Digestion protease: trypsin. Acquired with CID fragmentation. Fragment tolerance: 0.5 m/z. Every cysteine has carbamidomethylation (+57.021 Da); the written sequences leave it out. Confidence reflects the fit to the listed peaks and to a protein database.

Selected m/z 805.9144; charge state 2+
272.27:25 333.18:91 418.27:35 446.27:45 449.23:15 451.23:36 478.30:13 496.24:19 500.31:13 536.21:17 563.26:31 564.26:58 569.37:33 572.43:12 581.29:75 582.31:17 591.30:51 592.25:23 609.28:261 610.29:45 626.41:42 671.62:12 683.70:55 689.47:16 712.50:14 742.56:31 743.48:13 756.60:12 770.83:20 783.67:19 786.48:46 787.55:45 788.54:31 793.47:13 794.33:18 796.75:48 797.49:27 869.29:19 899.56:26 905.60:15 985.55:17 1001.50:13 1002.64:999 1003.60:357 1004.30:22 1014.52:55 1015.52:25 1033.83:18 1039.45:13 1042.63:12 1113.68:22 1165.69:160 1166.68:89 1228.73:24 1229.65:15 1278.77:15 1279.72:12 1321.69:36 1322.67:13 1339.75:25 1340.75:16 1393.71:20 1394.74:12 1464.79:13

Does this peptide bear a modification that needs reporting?
None.

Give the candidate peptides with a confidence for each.
* CGDLYPYGLQLLAK, 99%

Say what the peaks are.
333.18: b3; 418.27: a4; 446.27: b4; 572.43: y5; 581.29: a5; 591.30: b5-18; 609.28: b5; 610.29: b5 isotope; 742.56: y7; 743.48: y7 isotope; 1002.64: y9; 1003.60: y9 isotope; 1165.69: y10; 1166.68: y10 isotope; 1393.71: b12; 1394.74: b12 isotope; 1464.79: b13

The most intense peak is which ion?
The peak at m/z 1002.64 is the ion y9, which here means the last 9 residues (PYGLQLLAK), charge 1+.

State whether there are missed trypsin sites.
No missed sites.

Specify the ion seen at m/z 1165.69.
That's y10 at m/z 1165.69, in other words the last 10 residues (YPYGLQLLAK), charge 1+.